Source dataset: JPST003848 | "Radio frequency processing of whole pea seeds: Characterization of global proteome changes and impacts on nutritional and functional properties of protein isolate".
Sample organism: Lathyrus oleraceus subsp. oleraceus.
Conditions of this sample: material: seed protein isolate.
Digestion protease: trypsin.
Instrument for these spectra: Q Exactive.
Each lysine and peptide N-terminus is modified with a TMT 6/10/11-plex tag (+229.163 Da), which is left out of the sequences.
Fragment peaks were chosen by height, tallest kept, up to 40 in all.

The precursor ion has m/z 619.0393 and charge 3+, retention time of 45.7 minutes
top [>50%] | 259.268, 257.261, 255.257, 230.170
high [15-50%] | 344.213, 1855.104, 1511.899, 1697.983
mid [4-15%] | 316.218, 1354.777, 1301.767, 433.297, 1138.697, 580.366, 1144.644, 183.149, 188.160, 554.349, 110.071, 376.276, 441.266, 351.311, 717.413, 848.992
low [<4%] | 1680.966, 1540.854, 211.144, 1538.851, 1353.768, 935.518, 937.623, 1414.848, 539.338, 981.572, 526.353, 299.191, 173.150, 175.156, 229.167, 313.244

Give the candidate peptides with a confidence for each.
- NPIYSNKFGK	99%

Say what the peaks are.
intact tag 230.170, a1 316.218, b1 344.213, y1 376.276, y2 433.297, b2 441.266, a3 526.353, b3 554.349, y3 580.366, b4 717.413, y4 937.623, y6 1138.697, y7 1301.767, y8 1414.848, y9 1511.899, p 1855.104

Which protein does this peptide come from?
Provicilin (P02854, Pisum sativum), residues 247 to 256; number of other genes with the same peptide: 7.

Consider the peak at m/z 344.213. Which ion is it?
It is b1 at m/z 344.213: the first residue (N), charge 1+.

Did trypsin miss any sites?
The enzyme failed to cut after K7, giving a count of 1.